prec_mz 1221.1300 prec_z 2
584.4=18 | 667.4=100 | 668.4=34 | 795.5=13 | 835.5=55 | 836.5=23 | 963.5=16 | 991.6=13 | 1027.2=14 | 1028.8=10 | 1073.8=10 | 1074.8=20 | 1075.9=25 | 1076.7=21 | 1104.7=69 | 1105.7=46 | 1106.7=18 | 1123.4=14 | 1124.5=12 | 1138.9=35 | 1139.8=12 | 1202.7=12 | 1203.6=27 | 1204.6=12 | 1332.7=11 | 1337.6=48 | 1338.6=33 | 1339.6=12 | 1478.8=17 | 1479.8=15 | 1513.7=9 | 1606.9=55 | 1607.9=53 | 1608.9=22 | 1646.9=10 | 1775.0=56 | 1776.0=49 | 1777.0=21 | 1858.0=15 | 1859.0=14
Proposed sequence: ASVRAVPNPVINPYQPAPPSGYF
ID confidence: fairly high, 90%
PTMs: none | Molecular formula: C114H169N29O31 | Calculated monoisotopic mass: 2440.2539 Da | Mass error: -3.5 ppm | Explained intensity: 75% | Protein: Polyadenylate-binding protein 1 (PABPC1, P11940) | Precursor neutral mass: 2440.245 Da | Specificity: one end was not made by the enzyme | Order not shown by the fragments: A1-V6, P7-N8, P9-V10, N12-Y14, P16-A17, P18-S20, G21-Y22
Fragment matches: 667.4 is y6 | 1104.7 is b11 | 1775.0 is b17 | 1606.9 is b15 | 835.5 is y8 | 1607.9 is b15 iso1 | 1776.0 is b17 iso1 | 1337.6 is y12 | 1105.7 is b11 iso1 | 1138.9 is b22 2+ | 668.4 is y6 iso1 | 1338.6 is y12 iso1 | 836.5 is y8 iso1 | 584.4 is b6 | 1478.8 is b14 | 963.5 is y9 | 1858.0 is y17 | 1479.8 is b14 iso1 | 1859.0 is y17 iso1 | 991.6 is b10 | 795.5 is b8 | 1028.8 is b20 2+ | 1646.9 is y15

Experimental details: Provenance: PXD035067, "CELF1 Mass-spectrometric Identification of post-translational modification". The analysed material came from Homo sapiens. Conditions of this sample: strain: MCF-10A; material: cells, GFP-CELF1 immunoprecipitate gel band; genotype: overexpression of GFP-tagged wild-type CELF1; extract: chymotrypsin digest. Peptides were generated by digestion with chymotrypsin. Instrument: Orbitrap Fusion Lumos (fragmentation by CID). Fragment tolerance: 0.5 m/z.